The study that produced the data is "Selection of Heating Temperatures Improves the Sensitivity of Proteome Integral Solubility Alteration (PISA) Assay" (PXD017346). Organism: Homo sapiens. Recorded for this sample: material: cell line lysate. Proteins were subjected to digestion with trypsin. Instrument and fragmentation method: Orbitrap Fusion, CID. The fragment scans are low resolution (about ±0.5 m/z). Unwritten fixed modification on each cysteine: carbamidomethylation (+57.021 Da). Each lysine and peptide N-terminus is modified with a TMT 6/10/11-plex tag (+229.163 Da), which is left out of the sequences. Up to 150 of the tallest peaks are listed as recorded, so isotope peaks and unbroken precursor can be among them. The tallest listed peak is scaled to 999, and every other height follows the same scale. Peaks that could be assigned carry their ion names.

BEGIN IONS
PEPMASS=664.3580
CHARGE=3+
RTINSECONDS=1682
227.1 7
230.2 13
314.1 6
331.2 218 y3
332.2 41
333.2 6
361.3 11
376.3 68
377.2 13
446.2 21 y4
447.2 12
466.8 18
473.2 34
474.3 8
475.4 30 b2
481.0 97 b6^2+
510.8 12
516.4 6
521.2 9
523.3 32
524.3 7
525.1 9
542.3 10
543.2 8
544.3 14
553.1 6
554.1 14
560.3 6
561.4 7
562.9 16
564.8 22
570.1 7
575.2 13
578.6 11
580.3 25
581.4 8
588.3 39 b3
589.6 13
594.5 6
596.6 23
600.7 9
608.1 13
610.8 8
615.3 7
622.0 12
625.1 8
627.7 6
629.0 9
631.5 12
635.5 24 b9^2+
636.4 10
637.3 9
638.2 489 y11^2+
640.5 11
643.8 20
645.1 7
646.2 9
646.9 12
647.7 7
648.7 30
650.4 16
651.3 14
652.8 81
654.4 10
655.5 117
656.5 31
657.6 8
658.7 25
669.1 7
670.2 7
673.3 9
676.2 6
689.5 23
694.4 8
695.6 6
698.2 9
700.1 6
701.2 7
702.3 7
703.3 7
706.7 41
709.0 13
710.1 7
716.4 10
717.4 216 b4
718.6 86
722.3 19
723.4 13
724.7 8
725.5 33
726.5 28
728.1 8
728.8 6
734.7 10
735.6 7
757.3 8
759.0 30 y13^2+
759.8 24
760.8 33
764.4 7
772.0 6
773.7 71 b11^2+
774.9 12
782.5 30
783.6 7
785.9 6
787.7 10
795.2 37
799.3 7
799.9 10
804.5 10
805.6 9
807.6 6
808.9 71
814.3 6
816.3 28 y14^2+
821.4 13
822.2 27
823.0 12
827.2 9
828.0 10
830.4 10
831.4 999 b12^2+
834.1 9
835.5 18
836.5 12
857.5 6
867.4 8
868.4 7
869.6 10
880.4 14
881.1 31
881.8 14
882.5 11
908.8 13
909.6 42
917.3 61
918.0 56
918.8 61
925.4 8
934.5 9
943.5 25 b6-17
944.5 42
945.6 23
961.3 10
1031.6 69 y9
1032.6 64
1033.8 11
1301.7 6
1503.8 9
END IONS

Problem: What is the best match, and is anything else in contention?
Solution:
#1 MNLESRPVIFEDVGR - 0.99

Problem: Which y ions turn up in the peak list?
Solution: y3, y4, y9, y11, y13 and y14.

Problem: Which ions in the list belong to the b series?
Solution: b2, b3, b4, b6, b9, b11 and b12.

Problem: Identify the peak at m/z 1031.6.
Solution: m/z: 1031.6 | Ion: y9 | Description: the last 9 residues (PVIFEDVGR), charge 1+

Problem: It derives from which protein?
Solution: Mitochondrial-processing peptidase subunit alpha (PMPCA, Q10713), residues 437 to 451.